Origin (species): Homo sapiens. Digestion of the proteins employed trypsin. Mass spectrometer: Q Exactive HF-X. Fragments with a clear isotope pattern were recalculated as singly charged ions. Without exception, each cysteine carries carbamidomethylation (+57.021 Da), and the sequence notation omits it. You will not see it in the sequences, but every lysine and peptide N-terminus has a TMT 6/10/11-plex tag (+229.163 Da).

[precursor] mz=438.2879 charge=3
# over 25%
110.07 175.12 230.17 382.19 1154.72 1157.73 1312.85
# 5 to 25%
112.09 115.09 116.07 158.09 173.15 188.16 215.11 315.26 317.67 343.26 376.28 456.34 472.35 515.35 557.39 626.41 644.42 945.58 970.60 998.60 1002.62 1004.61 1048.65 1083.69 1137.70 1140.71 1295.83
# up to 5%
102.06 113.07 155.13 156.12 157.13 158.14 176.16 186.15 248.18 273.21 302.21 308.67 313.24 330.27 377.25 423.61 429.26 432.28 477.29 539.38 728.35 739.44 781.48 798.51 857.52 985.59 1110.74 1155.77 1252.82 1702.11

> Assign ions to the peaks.
175.12  y1 +R
857.52  y5
429.26  y5++
970.60  y6 +L
343.26  b1 +L
456.34  b2 +L
557.39  b3 +T
644.42  b4 +S
781.48  b5 +H
158.09  y1-NH3
515.35  y2-NH3
739.44  y4-NH3
477.29  y6-NH3++
539.38  b3-H2O
626.41  b4-H2O
315.26  a1
432.28  precursor-H2O+++
1312.85  precursor
110.07  H immonium
112.09  R-NH3 immonium
230.17  tag ion

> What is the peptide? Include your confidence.
1. LLTSHKR | very high